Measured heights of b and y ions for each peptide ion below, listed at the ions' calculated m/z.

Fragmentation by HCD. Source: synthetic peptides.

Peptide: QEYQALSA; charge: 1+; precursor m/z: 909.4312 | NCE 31
-----
- 177.09; 11 y2
- 258.11; 78 b2
- 421.17; 100 b3
- 549.23; 26 b4
- 620.27; 47 b5
- 733.35; 13 b6
-----

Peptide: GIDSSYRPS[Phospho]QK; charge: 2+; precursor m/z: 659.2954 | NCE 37
-----
- 147.11; 46 y1
- 171.11; 100 b2
- 275.17; 6 y2
- 286.14; 45 b3
- 779.37; 48 b7
- 858.39; 5 y6
- 876.42; 6 b8
- 1147.48; 13 y9
-----

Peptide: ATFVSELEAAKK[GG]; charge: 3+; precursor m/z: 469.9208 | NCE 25
-----
- 173.09; 65 b2
- 261.16; 19 y1
- 266.17; 4 y4++
- 320.16; 14 b3
- 387.23; 15 y6++
- 389.25; 27 y2
- 419.23; 10 b4
- 460.29; 45 y3
- 495.27; 53 y8++
- 531.32; 90 y4
- 544.80; 51 y9++
- 618.34; 46 y10++
- 635.30; 6 b6
- 660.37; 100 y5
- 668.86; 7 y11++
- 773.45; 57 y6
- 902.49; 15 y7
- 989.53; 77 y8
-----

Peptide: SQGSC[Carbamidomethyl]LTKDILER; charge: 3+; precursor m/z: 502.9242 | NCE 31
-----
- 175.12; 10 y1
- 216.10; 20 b2
- 273.12; 3 b3
- 304.16; 4 y2
- 387.23; 3 y6++
- 417.25; 10 y3
- 437.75; 3 y7++
- 494.30; 5 y8++
- 530.33; 10 y4
- 574.31; 9 y9++
- 617.83; 8 y10++
- 645.36; 17 y5
- 646.34; 100 y11++
- 710.37; 2 y12++
- 773.45; 9 y6
- 874.50; 13 y7
- 987.58; 4 y8
-----

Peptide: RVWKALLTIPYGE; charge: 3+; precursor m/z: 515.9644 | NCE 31
-----
- 148.06; 84 y1
- 205.08; 100 y2
- 256.18; 4 b2
- 368.15; 8 y3
- 377.74; 2 b6++
- 434.28; 7 b7++
- 442.26; 9 b3
- 465.20; 21 y4
- 484.81; 21 b8++
- 541.35; 49 b9++
- 570.35; 4 b4
- 589.87; 11 b10++
- 641.39; 4 b5
- 671.41; 4 b11++
- 754.47; 9 b6
- 867.56; 5 b7
- 968.60; 7 b8
- 1081.69; 12 b9
-----

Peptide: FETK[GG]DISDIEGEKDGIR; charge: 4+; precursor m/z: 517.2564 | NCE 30
-----
- 175.12; 5 y1
- 277.12; 22 b2
- 294.68; 2 y5++
- 310.66; 1 b4++
- 345.22; 15 y3
- 368.17; 4 b5++
- 378.17; 2 b3
- 387.71; 14 y7++
- 424.71; 1 b6++
- 452.23; 17 y8++
- 460.25; 10 y4
- 508.77; 33 y9++
- 563.62; 5 y14+++
- 566.29; 33 y10++
- 588.35; 8 y5
- 597.30; 24 y15+++
- 609.80; 100 y11++
- 620.30; 2 b4
- 666.34; 13 y12++
- 717.39; 2 y6
- 723.86; 25 y13++
- 735.33; 10 b5
- 774.41; 23 y7
- 844.93; 1 y14++
- 848.41; 2 b6
- 903.45; 17 y8
- 1016.54; 2 y9
- 1050.47; 1 b8
- 1218.60; 2 y11
-----

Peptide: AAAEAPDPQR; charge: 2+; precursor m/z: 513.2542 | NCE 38
-----
- 143.08; 29 b2
- 175.12; 9 y1
- 214.12; 15 b3
- 306.66; 11 y5++
- 342.18; 2 y6++
- 343.16; 9 b4
- 400.23; 100 y3
- 515.26; 3 y4
- 612.31; 23 y5
- 683.35; 12 y6
- 812.39; 5 y7
- 883.43; 5 y8
-----